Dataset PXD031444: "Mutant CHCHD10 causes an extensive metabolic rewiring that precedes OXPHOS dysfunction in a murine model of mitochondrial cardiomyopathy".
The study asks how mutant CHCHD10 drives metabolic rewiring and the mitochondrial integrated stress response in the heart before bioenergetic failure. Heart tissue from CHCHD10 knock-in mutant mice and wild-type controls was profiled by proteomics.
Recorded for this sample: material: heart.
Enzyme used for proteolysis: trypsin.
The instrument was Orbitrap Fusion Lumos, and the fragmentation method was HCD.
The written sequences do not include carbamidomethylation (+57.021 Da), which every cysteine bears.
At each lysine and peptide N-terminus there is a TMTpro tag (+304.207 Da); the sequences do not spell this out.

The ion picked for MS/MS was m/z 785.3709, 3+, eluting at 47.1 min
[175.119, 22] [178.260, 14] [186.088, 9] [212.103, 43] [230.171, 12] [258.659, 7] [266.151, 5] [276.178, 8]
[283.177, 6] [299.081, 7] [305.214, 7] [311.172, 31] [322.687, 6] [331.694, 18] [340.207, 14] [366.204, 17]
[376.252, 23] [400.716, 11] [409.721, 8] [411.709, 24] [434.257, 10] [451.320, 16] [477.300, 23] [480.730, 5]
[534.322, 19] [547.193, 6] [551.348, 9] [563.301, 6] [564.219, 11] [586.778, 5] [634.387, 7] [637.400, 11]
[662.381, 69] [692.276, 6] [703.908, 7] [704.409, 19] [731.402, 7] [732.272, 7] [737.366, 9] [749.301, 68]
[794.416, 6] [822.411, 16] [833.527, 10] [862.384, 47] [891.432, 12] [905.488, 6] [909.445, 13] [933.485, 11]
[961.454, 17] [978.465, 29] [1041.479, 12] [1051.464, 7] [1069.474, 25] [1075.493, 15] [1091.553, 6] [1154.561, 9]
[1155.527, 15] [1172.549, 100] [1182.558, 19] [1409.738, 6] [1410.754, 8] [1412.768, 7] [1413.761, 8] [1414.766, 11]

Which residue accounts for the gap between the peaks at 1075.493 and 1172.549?
The spacing comes out at 97.056. That corresponds to proline (P), residue mass 97.053.

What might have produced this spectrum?
#1 ATGQCSCLPNVIGQNCDR [0.99]

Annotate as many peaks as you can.
  175.119 y1+
  186.088 int(GQ)
  212.103 int(PN)
  305.214 tag ion
  311.172 int(PNV)
  376.252 b1+
  477.300 b2+
  534.322 b3+
  547.193 y4-NH3+
  564.219 y4+
  586.778 y10++
  634.387 a4+
  662.381 b4+
  692.276 y5+
  732.272 y6-NH3+
  749.301 y6+
  794.416 a5+
  822.411 b5+
  862.384 y7+
  891.432 b6-H2O+
  909.445 b6+
  961.454 y8+
  1041.479 a7+
  1051.464 b7-H2O+
  1069.474 b7+
  1075.493 y9+
  1154.561 a8+
  1155.527 y10-NH3+
  1172.549 y10+
  1182.558 b8+

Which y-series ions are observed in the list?
y1, y4, y5, y6, y7, y8, y9 and y10.

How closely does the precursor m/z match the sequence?
Calculated m/z: 785.3705; error: +0.5 ppm.

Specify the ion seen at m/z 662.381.
m/z 662.381 represents b4+, namely the first 4 residues (ATGQ), charge 1+.